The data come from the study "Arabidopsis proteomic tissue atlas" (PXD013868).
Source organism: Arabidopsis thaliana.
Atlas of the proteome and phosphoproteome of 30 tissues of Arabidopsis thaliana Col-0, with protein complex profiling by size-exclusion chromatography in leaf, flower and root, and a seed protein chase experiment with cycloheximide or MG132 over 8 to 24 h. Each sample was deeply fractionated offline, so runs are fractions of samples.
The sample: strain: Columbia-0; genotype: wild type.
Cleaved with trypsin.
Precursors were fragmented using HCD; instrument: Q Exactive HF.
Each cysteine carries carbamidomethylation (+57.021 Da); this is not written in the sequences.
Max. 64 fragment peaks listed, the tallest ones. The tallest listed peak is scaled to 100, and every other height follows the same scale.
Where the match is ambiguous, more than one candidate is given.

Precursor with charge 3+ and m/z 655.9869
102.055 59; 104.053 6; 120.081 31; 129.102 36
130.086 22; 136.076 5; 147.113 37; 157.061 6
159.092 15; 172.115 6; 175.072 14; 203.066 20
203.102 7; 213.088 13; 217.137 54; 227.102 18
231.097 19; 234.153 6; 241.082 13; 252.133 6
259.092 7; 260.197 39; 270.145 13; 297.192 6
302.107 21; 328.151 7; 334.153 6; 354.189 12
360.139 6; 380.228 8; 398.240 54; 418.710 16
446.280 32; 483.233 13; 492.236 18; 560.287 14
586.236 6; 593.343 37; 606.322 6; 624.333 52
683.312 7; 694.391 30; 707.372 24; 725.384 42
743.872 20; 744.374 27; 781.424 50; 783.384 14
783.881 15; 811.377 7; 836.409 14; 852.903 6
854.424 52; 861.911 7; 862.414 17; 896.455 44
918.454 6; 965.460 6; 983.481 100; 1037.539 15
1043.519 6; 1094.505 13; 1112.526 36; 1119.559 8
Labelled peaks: 147.113 -> y1 +K | 260.197 -> y2 +L | 446.280 -> y3 +W | 593.343 -> y4 +F | 694.391 -> y5 +T | 781.424 -> y6 +S | 896.455 -> y7 +D | 1112.526 -> y9 +ES | 297.192 -> b3 +KPA | 398.240 -> b4 +T | 624.333 -> b6 +PE | 725.384 -> b7 +T | 854.424 -> b8 +E | 492.236 -> b9++ +E | 129.102 -> y1-H2O | 130.086 -> y1-NH3 | 1094.505 -> y9-H2O | 380.228 -> b4-H2O | 606.322 -> b6-H2O | 707.372 -> b7-H2O | 354.189 -> b7-H2O++ | 836.409 -> b8-H2O | 418.710 -> b8-H2O++ | 965.460 -> b9-H2O | 483.233 -> b9-H2O++ | 983.481 -> precursor++ | 175.072 -> int(SD-CO) | 203.066 -> int(SD) | 203.102 -> int(ET-CO) | 213.088 -> int(ET-H2O) | 227.102 -> int(PE) | 231.097 -> int(ET) | 241.082 -> int(EE-H2O) | 252.133 -> int(PAT-H2O) | 259.092 -> int(EE) | 270.145 -> int(PAT) | 328.151 -> int(TPE) | 334.153 -> int(FW) | 360.139 -> int(ETE) | 586.236 -> int(PETEE) | 102.055 -> immonium E | 120.081 -> immonium F | 159.092 -> immonium W
First choice: KPATPETEESDSTFWLK
Chance of being right: 99%
Modifications: none
Monoisotopic mass: 1964.9367 Da
Matched intensity: 79%
Precursor neutral mass: 1964.939 Da